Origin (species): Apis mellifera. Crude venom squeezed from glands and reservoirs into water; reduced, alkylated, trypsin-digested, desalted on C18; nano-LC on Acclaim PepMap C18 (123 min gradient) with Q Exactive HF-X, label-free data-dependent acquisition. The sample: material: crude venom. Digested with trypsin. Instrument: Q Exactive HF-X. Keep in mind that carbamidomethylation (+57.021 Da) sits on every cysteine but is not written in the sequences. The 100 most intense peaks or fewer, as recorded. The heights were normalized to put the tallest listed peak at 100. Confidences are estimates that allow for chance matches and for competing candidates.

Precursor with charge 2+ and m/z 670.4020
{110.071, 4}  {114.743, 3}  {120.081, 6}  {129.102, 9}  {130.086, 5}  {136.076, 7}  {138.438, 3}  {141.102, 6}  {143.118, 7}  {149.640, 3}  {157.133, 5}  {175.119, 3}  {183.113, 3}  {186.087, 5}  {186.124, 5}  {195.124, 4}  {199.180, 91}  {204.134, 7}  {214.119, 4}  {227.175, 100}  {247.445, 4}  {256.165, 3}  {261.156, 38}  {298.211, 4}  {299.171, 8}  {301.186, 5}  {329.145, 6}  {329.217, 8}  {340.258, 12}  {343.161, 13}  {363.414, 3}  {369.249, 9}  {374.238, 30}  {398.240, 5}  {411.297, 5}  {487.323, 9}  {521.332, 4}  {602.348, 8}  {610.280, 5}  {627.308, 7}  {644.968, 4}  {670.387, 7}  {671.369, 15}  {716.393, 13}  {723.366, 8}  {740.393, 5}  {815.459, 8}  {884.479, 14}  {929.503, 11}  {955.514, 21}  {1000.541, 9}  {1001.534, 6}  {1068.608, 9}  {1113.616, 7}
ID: ILIANVNDLIKN (secure, 99%)
Chemical formula: C60H106N16O18
Calculated monoisotopic mass: 1338.7871 Da
Precursor mass error: +1.8 ppm
Backbone bonds with an ion: 9 of 11
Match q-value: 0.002
Termini: one end was not made by the enzyme
What each peak is: 186.087 = int AN, 186.124 = int NV-CO, 199.180 = a2+, 214.119 = int NV, 227.175 = b2+, 261.156 = y2+, 298.211 = int LIA, 299.171 = int IAN, 329.145 = int VND, 340.258 = b3+, 343.161 = int NDL, 374.238 = y3+, 398.240 = int IANV, 411.297 = b4+, 487.323 = y4+, 602.348 = y5+, 716.393 = y6+, 815.459 = y7+, 929.503 = y8+, 1000.541 = y9+, 1113.616 = y10+